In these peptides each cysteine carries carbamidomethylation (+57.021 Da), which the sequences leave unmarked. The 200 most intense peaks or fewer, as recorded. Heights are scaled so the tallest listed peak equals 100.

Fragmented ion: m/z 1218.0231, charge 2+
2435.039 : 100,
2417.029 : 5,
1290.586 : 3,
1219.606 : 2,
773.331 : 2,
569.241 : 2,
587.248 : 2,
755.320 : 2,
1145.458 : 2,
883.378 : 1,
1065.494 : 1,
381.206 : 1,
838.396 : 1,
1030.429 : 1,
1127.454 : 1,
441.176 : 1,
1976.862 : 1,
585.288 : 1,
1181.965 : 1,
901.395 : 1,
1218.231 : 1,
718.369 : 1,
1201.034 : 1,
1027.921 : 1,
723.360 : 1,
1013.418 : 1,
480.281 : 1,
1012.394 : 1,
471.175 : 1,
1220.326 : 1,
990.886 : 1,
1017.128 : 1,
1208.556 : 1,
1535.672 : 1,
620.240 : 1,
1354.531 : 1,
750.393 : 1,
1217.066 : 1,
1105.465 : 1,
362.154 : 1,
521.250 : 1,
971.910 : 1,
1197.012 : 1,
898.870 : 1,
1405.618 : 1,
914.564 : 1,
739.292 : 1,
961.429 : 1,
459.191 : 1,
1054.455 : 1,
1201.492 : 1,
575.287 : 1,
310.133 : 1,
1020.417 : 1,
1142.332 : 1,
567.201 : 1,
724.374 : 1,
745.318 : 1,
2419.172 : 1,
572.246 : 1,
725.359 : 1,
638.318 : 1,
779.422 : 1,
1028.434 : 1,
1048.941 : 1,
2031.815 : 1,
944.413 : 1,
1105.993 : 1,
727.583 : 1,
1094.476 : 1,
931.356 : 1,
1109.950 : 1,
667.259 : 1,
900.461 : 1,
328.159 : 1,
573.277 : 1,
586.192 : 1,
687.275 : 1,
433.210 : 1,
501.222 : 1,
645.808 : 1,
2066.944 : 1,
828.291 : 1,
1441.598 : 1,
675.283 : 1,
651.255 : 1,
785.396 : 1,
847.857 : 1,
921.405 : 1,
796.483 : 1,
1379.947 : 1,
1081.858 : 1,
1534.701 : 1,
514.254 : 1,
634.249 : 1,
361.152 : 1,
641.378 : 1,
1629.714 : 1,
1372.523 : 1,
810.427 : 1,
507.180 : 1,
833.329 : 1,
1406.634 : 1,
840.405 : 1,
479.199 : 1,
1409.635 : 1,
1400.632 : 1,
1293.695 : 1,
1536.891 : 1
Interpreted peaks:
ion	m/z
y4	480.281
y7 +DEN	838.396
y11	1290.586
y12 +D	1405.618
y16	1976.862
y17^2 +M	1054.455
b4	459.191
b5 +Q	587.248
b6 +W	773.331
b7 +Q	901.395
b8 +E	1030.429
b9 +D	1145.458
b4-H2O	441.176
b5-H2O	569.241
b6-H2O	755.320
b7-H2O	883.378
b9-H2O	1127.454
b11-NH3	1354.531
precursor	2435.039
Proposed peptide: EPTMQWQEDPEPEDENVYAK [0.60] / another sequence or form [0.40]
Observed mass: 2434.032 Da

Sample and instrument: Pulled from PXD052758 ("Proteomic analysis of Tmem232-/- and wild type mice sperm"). The material is from Mus musculus. Conditions of this sample: material: sperm from caudal epididymis; time: 8 weeks old; multiplexed genotypes: Tmem232 knockout and wild type. Enzyme: trypsin. Which instrument? timsTOF Pro. Charge deconvolution was applied to those fragments whose charge was readable.